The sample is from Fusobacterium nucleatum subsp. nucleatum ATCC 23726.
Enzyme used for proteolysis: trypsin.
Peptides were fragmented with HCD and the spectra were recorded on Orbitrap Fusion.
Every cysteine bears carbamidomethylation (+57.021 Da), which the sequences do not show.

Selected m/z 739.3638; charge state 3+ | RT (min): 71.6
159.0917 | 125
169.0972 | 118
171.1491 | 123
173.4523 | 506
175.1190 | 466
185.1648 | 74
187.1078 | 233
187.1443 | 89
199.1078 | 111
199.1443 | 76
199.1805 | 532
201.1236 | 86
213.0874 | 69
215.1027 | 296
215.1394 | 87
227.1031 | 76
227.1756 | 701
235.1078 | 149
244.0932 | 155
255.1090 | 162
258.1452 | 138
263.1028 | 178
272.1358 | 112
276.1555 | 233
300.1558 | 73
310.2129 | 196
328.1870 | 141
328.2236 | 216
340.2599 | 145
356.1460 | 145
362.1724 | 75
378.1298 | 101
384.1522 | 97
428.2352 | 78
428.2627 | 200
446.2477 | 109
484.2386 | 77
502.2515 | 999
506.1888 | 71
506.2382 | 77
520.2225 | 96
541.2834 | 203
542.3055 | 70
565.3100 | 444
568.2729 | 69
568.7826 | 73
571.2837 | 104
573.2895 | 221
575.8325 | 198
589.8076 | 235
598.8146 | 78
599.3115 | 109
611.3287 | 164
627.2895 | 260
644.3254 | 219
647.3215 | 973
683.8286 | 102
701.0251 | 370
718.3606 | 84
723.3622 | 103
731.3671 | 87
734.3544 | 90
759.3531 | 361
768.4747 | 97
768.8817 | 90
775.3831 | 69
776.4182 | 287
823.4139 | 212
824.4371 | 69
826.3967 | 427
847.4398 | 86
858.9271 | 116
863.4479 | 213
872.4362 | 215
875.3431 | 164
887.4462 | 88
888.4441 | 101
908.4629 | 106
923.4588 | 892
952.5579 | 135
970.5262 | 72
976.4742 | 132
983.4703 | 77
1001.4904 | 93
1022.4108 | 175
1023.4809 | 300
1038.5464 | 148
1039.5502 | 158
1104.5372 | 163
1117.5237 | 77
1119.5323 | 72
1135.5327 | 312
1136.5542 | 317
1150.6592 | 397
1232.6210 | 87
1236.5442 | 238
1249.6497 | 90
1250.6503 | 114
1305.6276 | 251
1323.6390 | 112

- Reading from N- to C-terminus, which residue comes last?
  Arginine [R].

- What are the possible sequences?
  DREVAPAWRPN[Deamidated]GSVDVQYR (very high, 99%)

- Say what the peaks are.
  b11^2+	647.3215
y8	923.4588
y1	175.1190
y4	565.3100
b15^2+	826.3967
y18^3+	701.0251
y10	1135.5327
b10^2+	589.8076
y14^2+	823.4139
b9^2+	541.2834
b2-NH3	255.1090
imm(W)	159.0917
y15^2+	858.9271
b2	272.1358
y16^2+	908.4629
b5	571.2837
PAWRPN[Deamidated] internal	723.3622
b3-NH3	384.1522
b14^2+	768.8817
y10-H2O	1117.5237
EVA internal	300.1558
y10^2+	568.2729